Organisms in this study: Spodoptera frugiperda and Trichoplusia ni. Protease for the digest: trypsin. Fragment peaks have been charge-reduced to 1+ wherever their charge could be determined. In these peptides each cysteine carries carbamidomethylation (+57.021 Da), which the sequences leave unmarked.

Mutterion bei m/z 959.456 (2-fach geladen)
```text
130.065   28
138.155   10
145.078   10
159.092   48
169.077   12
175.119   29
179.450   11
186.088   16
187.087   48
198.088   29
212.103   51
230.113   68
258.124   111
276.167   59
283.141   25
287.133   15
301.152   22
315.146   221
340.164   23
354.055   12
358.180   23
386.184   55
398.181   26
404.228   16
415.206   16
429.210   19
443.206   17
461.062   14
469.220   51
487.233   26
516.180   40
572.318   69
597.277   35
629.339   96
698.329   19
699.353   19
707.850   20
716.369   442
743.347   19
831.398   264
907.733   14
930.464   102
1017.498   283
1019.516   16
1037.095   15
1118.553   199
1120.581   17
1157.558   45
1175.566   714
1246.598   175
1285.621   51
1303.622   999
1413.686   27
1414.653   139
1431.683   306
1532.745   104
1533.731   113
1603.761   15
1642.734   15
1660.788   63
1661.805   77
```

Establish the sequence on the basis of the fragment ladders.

The precursor's neutral mass is 1916.897 Da, given m/z 959.456 and charge 2+.

y ladder, read from the C-terminal end, beginning with water plus a proton (19.018):
y1 175.119: +156.101 = R
y2 276.167: +101.048 = T
y3 404.228: +128.061 = Q
y5 572.318: +168.090 = a gap, perhaps A + P
y6 629.339: +57.021 = G
y7 716.369: +87.030 = S
y8 831.398: +115.029 = D
y9 930.464: +99.066 = V
y10 1017.498: +87.034 = S
y11 1118.553: +101.055 = T
y12 1175.566: +57.013 = G
y13 1246.598: +71.032 = A
y14 1303.622: +57.024 = G
y15 1431.683: +128.061 = Q
y16 1532.745: +101.062 = T
y 1660.788: +128.043 = a gap, perhaps Q, or A + G
The last y ion falls 257.12 short of MH+, which corresponds to a gap, perhaps A + W, or E + Q

b series, N-terminal end first, starting from the mass of a proton (1.007):
b2 258.124: +257.117 = a gap, perhaps A + W, or E + Q
b3 315.146: +57.022 = G
b4 386.184: +71.038 = A
b5 487.233: +101.049 = T
b 743.347: +256.114 = perhaps Q + Q
b 1642.734: +899.387 = residues left unassigned
Whole peptide (MH+, less water) minus the last b ion: 257.16 = a gap, perhaps R + T

Sequence with mass gaps: <gap 257.117>GATQGAGTSVDSG<gap 168.090>QTR.

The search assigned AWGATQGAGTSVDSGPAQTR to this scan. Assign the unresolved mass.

AW weighs 257.116, for the gap of 257.117.
PA weighs 168.090, for the gap of 168.090.
Peptide mass: 1916.898 Da (calculated).

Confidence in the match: 99%
Interpreted peaks: y1 +R = 175.12, y2 +T = 276.17, y3 +Q = 404.23, y5 +PA = 572.32, y6 +G = 629.34, y7 +S = 716.37, y8 +D = 831.40, y9 +V = 930.46, y10 +S = 1017.50, y11 +T = 1118.55, y12 +G = 1175.57, y13 +A = 1246.60, y14 +G = 1303.62, y15 +Q = 1431.68, y16 +T = 1532.75, y17 +A = 1603.76, y18 +G = 1660.79, b2 +AW = 258.12, b3 +G = 315.15, b4 +A = 386.18, b5 +T = 487.23, b8 +QGA = 743.35, b18 = 1642.73, y12-H2O = 1157.56, y14-H2O = 1285.62, y15-H2O = 1413.69, y15-NH3 = 1414.65, b5-H2O = 469.22, b6-H2O = 597.28, internal-QG = 186.09, internal-TQ-H2O = 212.10, internal-TQ = 230.11, internal-ATQ-H2O = 283.14, internal-TQG = 287.13, internal-ATQ = 301.15, imm W = 159.09, y18 iso1 = 1661.81